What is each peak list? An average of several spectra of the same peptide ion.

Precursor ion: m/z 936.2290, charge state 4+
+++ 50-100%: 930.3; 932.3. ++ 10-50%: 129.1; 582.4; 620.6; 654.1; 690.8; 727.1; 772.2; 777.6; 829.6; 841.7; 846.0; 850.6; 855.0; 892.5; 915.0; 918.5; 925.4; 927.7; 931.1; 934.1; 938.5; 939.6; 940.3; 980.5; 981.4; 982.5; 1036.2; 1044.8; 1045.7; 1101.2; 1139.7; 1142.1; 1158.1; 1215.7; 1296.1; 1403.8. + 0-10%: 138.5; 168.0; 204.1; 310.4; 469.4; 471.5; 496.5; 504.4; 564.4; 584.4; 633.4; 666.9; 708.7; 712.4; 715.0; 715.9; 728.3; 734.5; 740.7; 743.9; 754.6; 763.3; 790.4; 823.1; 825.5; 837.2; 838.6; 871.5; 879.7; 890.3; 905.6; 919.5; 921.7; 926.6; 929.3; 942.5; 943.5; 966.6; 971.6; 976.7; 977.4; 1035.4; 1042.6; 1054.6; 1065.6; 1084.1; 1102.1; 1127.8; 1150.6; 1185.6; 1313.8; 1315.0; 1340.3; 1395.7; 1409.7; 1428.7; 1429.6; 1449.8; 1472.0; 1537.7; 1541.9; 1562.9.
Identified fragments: [(584.4, "y6"), (712.4, "y7 +Q"), (469.4, "y9(2+) +PQ"), (1065.6, "y10 +K"), (727.1, "y14(2+)"), (777.6, "y15(2+) +T"), (846.0, "y16(2+) +H"), (930.3, "y18(2+) +PA"), (620.6, "y18(3+)"), (980.5, "y19(2+) +T"), (654.1, "y19(3+)"), (1044.8, "y20(2+) +Q"), (1101.2, "y21(2+) +L"), (734.5, "y21(3+)"), (1158.1, "y22(2+) +L"), (940.3, "y26(3+)"), (582.4, "b6"), (925.4, "b9 +SQQ"), (1185.6, "b11 +PY"), (1313.8, "b12 +Q"), (1428.7, "b13 +D"), (715.0, "b13(2+)"), (1541.9, "b14 +L"), (942.5, "b17(2+) +LQT"), (1296.1, "b24(2+)"), (971.6, "y19-18(2+)"), (564.4, "b6-18"), (926.6, "b9+i")]
Sequence: Q[Gln->pyro-Glu]SKPASSQQPYQDLLQTPAHTTAQSKPQQAAPVAR [confident]
Mods: cyclisation to pyroglutamate on Q1
Formula: C161H257N49O54
Monoisotopic mass: 3740.8870 Da
Cleavages seen: 17 of 34
Residues whose order the peaks leave open: Q1-S6, S7-Q9, P10-Y11, P18-A19, T22-Q24, P27-Q28, A30-R35

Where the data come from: The sample comes from Escherichia coli. These are HCD spectra. MS2 resolution: low (0.5 m/z tolerance).